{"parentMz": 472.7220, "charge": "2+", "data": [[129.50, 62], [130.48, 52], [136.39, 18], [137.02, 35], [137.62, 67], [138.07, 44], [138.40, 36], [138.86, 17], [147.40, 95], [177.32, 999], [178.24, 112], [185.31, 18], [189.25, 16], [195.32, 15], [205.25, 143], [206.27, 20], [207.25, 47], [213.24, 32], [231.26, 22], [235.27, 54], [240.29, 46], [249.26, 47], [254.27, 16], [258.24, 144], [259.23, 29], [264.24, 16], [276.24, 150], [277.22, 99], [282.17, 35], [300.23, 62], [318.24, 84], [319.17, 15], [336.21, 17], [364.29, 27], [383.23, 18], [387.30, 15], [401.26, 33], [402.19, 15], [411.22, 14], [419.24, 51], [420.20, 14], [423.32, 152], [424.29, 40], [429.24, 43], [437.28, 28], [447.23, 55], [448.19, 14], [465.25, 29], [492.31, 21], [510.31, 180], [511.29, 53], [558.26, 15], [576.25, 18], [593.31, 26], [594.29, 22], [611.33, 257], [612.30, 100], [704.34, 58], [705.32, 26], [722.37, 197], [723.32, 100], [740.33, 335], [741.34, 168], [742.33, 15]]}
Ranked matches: {"GFETSFEK": "high"}
Modified residues: none; Formula: C43H61N9O15; Calculated mass: 943.4287 Da; Mass error: +0.8 ppm; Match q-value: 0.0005; Protein: Elongation factor G 2 (fusA2, Q10W80); Protein positions: 542-549; Observed mass: 943.429 Da; Order not shown by the fragments: G1-F2
Peaks accounted for: y1+ (147.40) | a2+ (177.32) | b2+ (205.25) | y2-H2O+ (258.24) | y2+ (276.24) | y3+ (423.32) | y3+ 13C (424.29) | y4-H2O+ (492.31) | y4+ (510.31) | y4+ 13C (511.29) | y5-H2O+ (593.31) | y5+ (611.33) | y5+ 13C (612.30) | y6-H2O+ (722.37) | y6-H2O+ 13C (723.32) | y6+ (740.33) | y6+ 13C (741.34)

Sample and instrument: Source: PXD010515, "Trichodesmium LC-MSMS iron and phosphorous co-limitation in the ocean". Sample from Trichodesmium erythraeum IMS101. Digestion enzyme: trypsin. MS instrument: Orbitrap Fusion. Low-resolution MS/MS; allow 0.5 m/z on fragment masses.